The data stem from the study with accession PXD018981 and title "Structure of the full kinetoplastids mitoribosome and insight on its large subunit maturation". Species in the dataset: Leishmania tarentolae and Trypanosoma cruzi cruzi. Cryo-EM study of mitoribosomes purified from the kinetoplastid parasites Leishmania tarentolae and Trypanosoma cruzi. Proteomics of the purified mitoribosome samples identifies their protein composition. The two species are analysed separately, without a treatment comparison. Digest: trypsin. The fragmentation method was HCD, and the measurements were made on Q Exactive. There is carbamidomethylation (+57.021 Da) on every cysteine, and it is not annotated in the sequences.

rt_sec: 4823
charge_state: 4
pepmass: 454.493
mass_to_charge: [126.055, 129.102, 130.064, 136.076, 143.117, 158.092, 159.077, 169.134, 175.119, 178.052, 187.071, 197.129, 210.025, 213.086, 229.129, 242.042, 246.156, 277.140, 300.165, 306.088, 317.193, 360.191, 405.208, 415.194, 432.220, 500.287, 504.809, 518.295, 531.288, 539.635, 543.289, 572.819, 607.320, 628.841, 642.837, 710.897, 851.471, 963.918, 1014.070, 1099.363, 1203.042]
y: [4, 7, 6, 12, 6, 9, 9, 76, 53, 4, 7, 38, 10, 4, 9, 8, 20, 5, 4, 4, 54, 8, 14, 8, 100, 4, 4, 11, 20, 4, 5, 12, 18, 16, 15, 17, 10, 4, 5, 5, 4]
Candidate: GTRIDRNTLEGAVDAAR
Confidence: 99%
Alternative assignments: none
Mods: none; Monoisotopic mass: 1813.9395 Da; Share of listed intensity explained: 52%; Backbone bonds with an ion: 9 of 16; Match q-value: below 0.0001; From protein: Uncharacterized protein (LtaPh_2316300, A0A640KGG8); Residues: 759-775; Organism: Leishmania tarentolae; Measured neutral mass: 1813.943 Da; Order not fixed by the main ion series: G1-T2, I4-D5, R6-G11
Annotation: 432.22 y4; 317.19 y3; 175.12 y1; 246.16 y2; 531.29 y5; 607.32 b11^2; 642.84 b12^2; 229.13 y2-17; 158.09 b3^2; 159.08 b2; 415.19 y4-17; 187.07 int(EG); 543.29 b5; 300.17 y3-17